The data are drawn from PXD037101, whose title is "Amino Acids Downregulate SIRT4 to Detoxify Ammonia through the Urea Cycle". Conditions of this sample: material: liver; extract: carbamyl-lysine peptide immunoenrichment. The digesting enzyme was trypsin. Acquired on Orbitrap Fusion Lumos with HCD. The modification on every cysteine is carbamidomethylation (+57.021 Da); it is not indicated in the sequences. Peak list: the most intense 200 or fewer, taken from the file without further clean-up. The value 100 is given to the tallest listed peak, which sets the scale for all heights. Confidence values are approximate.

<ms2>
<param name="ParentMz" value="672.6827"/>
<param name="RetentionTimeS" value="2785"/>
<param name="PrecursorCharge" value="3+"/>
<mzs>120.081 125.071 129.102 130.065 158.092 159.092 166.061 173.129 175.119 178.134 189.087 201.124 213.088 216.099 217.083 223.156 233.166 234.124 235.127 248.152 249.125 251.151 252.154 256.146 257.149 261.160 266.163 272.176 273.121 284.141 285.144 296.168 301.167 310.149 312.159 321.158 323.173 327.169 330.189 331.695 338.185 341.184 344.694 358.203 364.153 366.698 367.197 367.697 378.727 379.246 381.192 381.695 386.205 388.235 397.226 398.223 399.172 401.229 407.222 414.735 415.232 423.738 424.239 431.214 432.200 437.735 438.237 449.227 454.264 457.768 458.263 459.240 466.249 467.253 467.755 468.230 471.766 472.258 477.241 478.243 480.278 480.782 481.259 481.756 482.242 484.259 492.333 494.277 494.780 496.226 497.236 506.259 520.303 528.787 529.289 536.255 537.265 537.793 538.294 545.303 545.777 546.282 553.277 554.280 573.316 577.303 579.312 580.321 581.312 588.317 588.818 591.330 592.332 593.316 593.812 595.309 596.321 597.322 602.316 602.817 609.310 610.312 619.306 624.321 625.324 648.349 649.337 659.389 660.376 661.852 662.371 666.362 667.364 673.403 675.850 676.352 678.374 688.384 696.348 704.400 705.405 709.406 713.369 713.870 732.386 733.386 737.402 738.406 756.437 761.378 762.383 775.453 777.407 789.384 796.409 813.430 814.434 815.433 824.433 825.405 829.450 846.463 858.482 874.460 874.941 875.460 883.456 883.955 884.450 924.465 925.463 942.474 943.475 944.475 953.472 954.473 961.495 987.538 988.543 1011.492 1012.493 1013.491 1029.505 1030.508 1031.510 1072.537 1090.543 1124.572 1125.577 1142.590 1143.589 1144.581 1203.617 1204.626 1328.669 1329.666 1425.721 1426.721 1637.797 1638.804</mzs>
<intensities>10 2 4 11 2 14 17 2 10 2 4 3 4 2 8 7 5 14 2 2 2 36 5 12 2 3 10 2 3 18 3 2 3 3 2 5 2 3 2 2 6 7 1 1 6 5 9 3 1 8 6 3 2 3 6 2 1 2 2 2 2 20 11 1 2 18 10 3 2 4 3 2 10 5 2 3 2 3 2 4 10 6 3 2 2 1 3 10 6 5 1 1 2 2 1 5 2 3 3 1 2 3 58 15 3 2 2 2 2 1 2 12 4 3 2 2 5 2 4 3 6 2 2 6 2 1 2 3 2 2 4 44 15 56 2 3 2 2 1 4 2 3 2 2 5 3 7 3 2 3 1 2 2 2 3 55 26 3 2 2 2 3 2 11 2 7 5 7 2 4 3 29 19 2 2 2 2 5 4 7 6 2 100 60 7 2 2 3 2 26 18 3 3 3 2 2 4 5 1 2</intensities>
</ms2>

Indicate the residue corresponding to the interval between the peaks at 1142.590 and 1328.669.
Observed difference: 186.079. Matching residue: tryptophan (W). Residue mass: 186.079.

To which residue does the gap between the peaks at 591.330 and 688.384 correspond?
Taking the difference yields 97.054, in agreement with proline (P), residue mass 97.053.

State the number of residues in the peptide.
The peptide has 16 residues.

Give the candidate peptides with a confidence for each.
IHKPDPWLSEFLSQYR [0.99]

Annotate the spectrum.
  120.081 immonium F
  158.092 y1-17
  159.092 immonium W
  173.129 internal LS-28
  175.119 y1
  189.087 internal SE-28
  201.124 internal LS
  213.088 internal PD
  216.099 internal SQ
  217.083 internal SE
  223.156 a2
  233.166 internal FL-28
  251.151 b2
  252.154 b2 iso1
  256.146 internal PW-28
  257.149 internal PW-28 iso1
  261.160 internal FL
  266.163 internal HK
  284.141 internal PW
  285.144 internal PW iso1
  296.168 b5^2+
  321.158 y2-17
  338.185 y2
  341.184 internal KPD
  344.694 b6^2+
  364.153 internal SEF
  379.246 b3
  397.226 internal PWL
  399.172 internal DPW
  407.222 y6^2+
  437.735 b7^2+
  438.237 internal KPDP
  466.249 y3
  467.253 y3 iso1
  478.243 internal HKPD
  484.259 internal PWLS
  494.277 b8^2+
  494.780 b8^2+ iso1
  528.787 b9-18^2+
  529.289 b9-18^2+ iso1
  536.255 y4-17
  537.793 b9^2+
  538.294 b9^2+ iso1
  553.277 y4
  554.280 y4 iso1
  573.316 b5-18
  591.330 b5
  592.332 b5 iso1
  593.316 b10-18^2+
  593.812 b10-18^2+ iso1
  602.316 b10^2+
  602.817 b10^2+ iso1
  609.310 internal PDPWL
  610.312 internal PDPWL iso1
  648.349 y5-18
  649.337 y5-17
  666.362 y5
  667.364 y5 iso1
  675.850 b11^2+
  676.352 b11^2+ iso1
  688.384 b6
  713.369 y11^2+
  713.870 y11^2+ iso1
  732.386 b12^2+
  796.409 y6-17
  813.430 y6
  814.434 y6 iso1
  815.433 y6 iso2
  846.463 a7
  874.460 b7
  874.941 y14-17^2+
  875.460 b7 iso1
  883.456 y14^2+
  883.955 y14^2+ iso1
  884.450 y14^2+ iso2
  924.465 y7-18
  925.463 y7-18 iso1
  942.474 y7
  943.475 y7 iso1
  944.475 y7 iso2
  987.538 b8
  988.543 b8 iso1
  1011.492 y8-18
  1012.493 y8-18 iso1
  1013.491 y8-18 iso2
  1029.505 y8
  1030.508 y8 iso1
  1031.510 y8 iso2
  1124.572 y9-18
  1125.577 y9-18 iso1
  1142.590 y9
  1143.589 y9 iso1
  1203.617 b10
  1204.626 b10 iso1
  1328.669 y10
  1329.666 y10 iso1
  1425.721 y11
  1426.721 y11 iso1
  1637.797 y13
  1638.804 y13 iso1

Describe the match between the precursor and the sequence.
Calculation gives m/z 672.6828, hence an error of -0.1 ppm.

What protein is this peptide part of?
Peroxisomal bifunctional enzyme (Ehhadh, Q9DBM2), residues 584 to 599.